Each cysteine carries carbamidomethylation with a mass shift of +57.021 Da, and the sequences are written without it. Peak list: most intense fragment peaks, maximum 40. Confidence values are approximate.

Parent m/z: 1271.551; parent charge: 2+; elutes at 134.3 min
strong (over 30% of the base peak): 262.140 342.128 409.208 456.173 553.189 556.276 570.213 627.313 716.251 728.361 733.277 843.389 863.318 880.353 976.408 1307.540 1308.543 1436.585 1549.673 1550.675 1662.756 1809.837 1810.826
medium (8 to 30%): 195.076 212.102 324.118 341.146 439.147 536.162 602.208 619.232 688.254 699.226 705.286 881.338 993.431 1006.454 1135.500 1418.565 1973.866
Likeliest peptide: NPEDNYFIIEGDEYDTAFFDK (0.99)
Modified residues: none
Intensity explained: 92%
From protein: Mpl protein (mpl, Q6MLQ5)
Residues: 137-157
Species: Bdellovibrio bacteriovorus
Residues the ladder does not order: N1-P2, G11-D12, D20-K21
Assignments: y2 at 262.140 | y3 at 409.208 | y4 at 556.276 | y5 at 627.313 | y6 at 728.361 | y7 at 843.389 | y8 at 1006.454 | y9 at 1135.500 | y11 at 1307.540 | y12 at 1436.585 | y13 at 1549.673 | y14 at 1662.756 | y15 at 1809.837 | b2 at 212.102 | b3 at 341.146 | b4 at 456.173 | b5 at 570.213 | b6 at 733.277 | b7 at 880.353 | b8 at 993.431 | y12-H2O at 1418.565 | b2-NH3 at 195.076 | b3-NH3 at 324.118 | b4-NH3 at 439.147 | b5-NH3 at 553.189 | b6-NH3 at 716.251 | b7-NH3 at 863.318 | b8-NH3 at 976.408 | a6 at 705.286 | int. PED at 342.128 | int. PEDNY at 619.232 | y11 isotope at 1308.543 | y13 isotope at 1550.675 | y15 isotope at 1810.826

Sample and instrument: Sample conditions: organism: Bdellovibrio bacteriovorus; material: cells; extract: whole cell extract; method: Q Exactive, HCD, 120 min gradient. Protein digestion was performed with trypsin. The spectra were recorded with HCD fragmentation.